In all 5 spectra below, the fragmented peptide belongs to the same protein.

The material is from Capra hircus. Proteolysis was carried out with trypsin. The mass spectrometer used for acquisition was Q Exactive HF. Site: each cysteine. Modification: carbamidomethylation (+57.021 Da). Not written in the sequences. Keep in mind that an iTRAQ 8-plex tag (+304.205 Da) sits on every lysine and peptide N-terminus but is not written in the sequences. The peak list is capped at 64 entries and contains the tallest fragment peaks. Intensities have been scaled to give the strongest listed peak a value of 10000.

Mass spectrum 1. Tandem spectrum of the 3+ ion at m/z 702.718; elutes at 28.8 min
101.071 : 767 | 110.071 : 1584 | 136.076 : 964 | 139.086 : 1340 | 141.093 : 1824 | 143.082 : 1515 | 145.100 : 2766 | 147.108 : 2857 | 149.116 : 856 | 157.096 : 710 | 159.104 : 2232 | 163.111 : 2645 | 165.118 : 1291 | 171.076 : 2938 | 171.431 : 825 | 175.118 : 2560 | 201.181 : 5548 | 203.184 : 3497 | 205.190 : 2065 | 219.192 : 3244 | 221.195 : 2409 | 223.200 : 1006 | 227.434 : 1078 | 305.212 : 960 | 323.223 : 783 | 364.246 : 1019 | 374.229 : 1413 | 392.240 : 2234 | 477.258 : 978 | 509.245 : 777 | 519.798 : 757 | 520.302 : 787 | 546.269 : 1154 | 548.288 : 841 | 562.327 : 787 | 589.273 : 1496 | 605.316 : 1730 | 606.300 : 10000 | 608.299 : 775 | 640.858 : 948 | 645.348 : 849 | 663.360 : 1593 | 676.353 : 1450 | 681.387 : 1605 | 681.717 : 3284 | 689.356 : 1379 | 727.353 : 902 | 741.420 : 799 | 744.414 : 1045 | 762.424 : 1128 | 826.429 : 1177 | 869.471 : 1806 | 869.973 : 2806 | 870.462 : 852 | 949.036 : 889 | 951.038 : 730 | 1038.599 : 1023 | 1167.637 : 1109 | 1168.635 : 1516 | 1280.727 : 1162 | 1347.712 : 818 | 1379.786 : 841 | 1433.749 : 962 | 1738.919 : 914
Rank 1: SM(ox)STVIEKPGGGYR
Assignment confidence: 99%
Matched peaks:
606.300	y6
175.118	y1
392.240	b1
681.387	y10-H2O 2+
663.360	b4-CH4SO
1168.635	y8 isotope
589.273	y6-NH3
826.429	b5
1280.727	y9
762.424	b5-CH4SO
1167.637	y8
1038.599	y7
364.246	a1
136.076	immonium Y
305.212	tag ion
640.858	y9 2+
727.353	b4
1379.786	y10
520.302	y7 2+ isotope
509.245	y5
608.299	b3-H2O
519.798	y7 2+

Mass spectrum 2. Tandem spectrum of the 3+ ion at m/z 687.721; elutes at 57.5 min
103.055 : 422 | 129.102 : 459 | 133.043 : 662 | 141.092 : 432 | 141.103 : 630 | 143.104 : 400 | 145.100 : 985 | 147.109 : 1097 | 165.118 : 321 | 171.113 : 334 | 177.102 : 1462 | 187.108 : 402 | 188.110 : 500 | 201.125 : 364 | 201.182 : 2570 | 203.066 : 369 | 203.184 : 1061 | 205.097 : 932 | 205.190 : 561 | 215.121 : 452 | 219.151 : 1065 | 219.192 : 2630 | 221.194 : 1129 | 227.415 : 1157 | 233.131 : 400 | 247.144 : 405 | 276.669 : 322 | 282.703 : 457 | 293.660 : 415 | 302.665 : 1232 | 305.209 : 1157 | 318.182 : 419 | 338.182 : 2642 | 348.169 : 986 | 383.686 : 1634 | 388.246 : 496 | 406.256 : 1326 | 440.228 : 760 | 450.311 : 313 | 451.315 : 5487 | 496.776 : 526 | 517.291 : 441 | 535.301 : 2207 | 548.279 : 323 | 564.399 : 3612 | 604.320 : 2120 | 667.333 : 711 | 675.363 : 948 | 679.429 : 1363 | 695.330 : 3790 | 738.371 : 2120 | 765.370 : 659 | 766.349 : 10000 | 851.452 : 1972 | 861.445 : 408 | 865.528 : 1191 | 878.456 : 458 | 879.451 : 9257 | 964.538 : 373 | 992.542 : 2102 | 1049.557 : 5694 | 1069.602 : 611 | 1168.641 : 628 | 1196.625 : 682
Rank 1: TECALLGFVSDLK
Assignment confidence: 99%
Matched peaks:
879.451	b5
1049.557	b7
451.315	y1
695.330	b3
564.399	y2
535.301	b2
992.542	b6
851.452	a5
177.102	int(GF-CO)
679.429	y3
406.256	b1
865.528	y5
305.209	tag ion
205.097	int(GF)
667.333	a3
1196.625	b8
133.043	immonium C(cam)
282.703	y2 2+
517.291	b2-H2O
318.182	int(LGF)
861.445	b5-H2O
247.144	int(FV)
187.108	int(VS)
964.538	a6
203.066	int(SD)
171.113	int(LG)

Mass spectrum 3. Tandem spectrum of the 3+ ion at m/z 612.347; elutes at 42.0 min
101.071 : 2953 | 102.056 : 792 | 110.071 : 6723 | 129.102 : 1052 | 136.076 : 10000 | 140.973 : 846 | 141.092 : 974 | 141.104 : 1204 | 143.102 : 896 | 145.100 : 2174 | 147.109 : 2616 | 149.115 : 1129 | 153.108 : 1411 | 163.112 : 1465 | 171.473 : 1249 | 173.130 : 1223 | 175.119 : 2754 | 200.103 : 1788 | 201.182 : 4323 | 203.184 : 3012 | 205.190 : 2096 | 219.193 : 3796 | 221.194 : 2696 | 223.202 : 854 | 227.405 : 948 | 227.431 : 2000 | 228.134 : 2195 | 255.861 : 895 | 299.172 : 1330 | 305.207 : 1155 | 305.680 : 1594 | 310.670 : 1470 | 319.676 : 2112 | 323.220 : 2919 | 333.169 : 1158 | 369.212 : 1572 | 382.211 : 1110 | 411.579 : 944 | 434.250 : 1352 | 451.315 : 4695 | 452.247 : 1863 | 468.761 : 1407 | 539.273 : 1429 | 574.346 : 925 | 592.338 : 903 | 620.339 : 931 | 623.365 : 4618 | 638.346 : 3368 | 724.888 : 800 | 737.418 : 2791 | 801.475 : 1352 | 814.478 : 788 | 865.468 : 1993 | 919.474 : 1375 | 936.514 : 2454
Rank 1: M(ox)SVVQAYIGDK
Assignment confidence: 90%
Matched peaks:
136.076	immonium Y
451.315	y1
623.365	y3
638.346	b3
101.071	immonium Q
737.418	b4
936.514	b6
865.468	b5
452.247	b1
539.273	b2
919.474	b6-NH3
801.475	b5-CH4SO
299.172	int(VQA)
620.339	b3-H2O
574.346	b3-CH4SO

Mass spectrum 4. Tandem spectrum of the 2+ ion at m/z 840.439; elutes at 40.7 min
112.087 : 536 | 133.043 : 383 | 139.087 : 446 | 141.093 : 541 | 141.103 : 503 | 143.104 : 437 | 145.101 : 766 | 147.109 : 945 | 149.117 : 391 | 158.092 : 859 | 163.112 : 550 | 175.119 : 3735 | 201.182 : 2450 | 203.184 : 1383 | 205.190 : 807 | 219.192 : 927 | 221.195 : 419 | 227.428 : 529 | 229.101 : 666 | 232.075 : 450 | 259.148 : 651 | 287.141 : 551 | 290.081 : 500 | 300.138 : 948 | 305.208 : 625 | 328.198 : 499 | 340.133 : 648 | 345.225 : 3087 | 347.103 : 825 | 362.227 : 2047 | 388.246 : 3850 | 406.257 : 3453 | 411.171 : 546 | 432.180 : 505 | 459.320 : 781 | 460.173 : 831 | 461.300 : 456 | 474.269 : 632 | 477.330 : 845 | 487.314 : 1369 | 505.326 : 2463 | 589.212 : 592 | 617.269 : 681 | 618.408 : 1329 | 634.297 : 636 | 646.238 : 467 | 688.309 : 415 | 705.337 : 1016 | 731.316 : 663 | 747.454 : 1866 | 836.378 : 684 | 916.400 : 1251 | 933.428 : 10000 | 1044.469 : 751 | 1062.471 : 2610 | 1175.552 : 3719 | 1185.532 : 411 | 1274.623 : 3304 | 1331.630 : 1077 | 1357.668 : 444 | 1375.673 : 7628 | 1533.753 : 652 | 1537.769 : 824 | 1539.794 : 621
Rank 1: TVIEPMACEGLR
Assignment confidence: 99%
Matched peaks:
933.428	y8
175.119	y1
1175.552	y10
406.257	b1
1274.623	y11
345.225	y3
1062.471	y9
505.326	b2
747.454	b4
487.314	b2-H2O
618.408	b3
916.400	y8-NH3
705.337	y6
300.138	int(PMA)
158.092	y1-NH3
477.330	a2
347.103	int(CEG)
1044.469	y9-H2O
836.378	y7
617.269	y5-NH3
229.101	int(PM)
634.297	y5
474.269	y4
589.212	int(PMACE)
112.087	immonium R-NH3
290.081	int(CE)
328.198	y3-NH3
232.075	int(AC)
688.309	y6-NH3
133.043	immonium C(cam)

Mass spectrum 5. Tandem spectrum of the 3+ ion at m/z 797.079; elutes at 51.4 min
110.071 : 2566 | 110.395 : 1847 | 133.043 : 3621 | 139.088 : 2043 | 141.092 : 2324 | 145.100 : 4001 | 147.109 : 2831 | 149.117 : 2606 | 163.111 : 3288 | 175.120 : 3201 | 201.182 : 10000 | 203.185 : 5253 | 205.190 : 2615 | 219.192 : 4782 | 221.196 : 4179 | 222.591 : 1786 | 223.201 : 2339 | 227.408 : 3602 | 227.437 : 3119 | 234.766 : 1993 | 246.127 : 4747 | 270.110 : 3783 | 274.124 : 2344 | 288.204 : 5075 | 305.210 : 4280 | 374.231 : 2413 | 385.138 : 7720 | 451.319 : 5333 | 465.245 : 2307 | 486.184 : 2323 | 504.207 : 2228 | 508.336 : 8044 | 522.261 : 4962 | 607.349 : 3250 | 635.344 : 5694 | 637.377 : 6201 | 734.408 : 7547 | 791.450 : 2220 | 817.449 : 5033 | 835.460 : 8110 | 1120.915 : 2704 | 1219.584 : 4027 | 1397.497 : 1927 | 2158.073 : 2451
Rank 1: CGIVTPGDDFLCLEGK
Assignment confidence: 99%
Matched peaks:
835.460	b5
508.336	y2
734.408	b4
637.377	y3
635.344	b3
451.319	y1
817.449	b5-H2O
522.261	b2
305.210	tag ion
1219.584	b9
133.043	immonium C(cam)
607.349	a3
465.245	b1

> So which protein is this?
Calcium-transporting ATPase (ATP2B4, A0A452FKM9).

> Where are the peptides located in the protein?
MSVVQAYIGDK (474-484), TECALLGFVSDLK (534-546), SMSTVIEKPGGGYR (573-586), TVIEPMACEGLR (624-635), CGIVTPGDDFLCLEGK (709-724).

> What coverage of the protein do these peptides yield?
covered=66; length=1242 residues; coverage=5%